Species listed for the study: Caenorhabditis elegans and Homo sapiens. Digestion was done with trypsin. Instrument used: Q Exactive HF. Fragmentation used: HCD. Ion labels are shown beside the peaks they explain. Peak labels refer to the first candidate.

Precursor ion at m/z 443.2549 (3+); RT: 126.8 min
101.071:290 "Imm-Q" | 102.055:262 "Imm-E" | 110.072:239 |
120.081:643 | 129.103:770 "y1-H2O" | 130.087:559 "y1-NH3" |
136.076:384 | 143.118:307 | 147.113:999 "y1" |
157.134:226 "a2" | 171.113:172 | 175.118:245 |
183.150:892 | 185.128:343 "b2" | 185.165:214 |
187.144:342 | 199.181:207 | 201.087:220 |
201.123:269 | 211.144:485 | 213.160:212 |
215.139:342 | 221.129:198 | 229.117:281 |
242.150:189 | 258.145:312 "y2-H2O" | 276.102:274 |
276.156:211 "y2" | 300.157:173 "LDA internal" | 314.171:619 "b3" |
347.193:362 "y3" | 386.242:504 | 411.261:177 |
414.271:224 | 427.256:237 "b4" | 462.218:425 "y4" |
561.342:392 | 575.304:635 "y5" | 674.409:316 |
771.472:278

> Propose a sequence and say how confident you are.
LAELQVVLDAEK - firm, 99%